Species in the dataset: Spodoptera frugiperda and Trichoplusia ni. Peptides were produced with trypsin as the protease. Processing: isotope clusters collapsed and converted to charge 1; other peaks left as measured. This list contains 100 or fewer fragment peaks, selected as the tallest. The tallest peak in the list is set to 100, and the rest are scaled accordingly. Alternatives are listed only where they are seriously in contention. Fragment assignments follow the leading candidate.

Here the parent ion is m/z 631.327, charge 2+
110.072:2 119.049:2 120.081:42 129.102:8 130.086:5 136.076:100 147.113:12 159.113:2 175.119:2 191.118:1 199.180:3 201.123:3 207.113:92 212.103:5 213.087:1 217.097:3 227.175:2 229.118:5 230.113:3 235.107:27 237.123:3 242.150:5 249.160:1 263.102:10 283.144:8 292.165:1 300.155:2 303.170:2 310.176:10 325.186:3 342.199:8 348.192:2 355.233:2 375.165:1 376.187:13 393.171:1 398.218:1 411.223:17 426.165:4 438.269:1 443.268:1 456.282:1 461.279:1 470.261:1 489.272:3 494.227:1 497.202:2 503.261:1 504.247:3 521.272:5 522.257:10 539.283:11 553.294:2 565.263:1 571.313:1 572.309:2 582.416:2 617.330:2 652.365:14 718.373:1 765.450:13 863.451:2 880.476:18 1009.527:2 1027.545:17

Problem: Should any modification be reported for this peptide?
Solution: None.

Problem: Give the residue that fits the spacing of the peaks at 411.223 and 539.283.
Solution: Peak-to-peak difference 128.060; matches glutamine (Q), residue mass 128.059.

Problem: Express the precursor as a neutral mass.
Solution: 1260.639 Da, the result of (m/z minus 1.00728) times 2.

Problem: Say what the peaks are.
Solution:
y1 +K: 147.11
y2 +Y: 310.18
y3 +T: 411.22
y4 +Q: 539.28
y5 +L: 652.37
y6 +L: 765.45
y7 +D: 880.48
y8 +F: 1027.55
b2 +AY: 235.11
b4 +FD: 497.20
y1-H2O: 129.10
y1-NH3: 130.09
y2-H2O: 292.17
y4-H2O: 521.27
y4-NH3: 522.26
y7-NH3: 863.45
y8-H2O: 1009.53
b2-H2O: 217.10
a2: 207.11
internal-LL-CO: 199.18
internal-DL-CO: 201.12
internal-QT-H2O: 212.10
internal-LL: 227.18
internal-DL: 229.12
internal-QT: 230.11
internal-LQ: 242.15
internal-FD: 263.10
internal-LLQ: 355.23
internal-FDL: 376.19
internal-YFD: 426.17
internal-LLQT: 456.28
internal-DLLQ: 470.26
internal-FDLL: 489.27
Imm-F: 120.08
Imm-Y: 136.08

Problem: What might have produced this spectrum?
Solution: AYFDLLQTYK (0.99)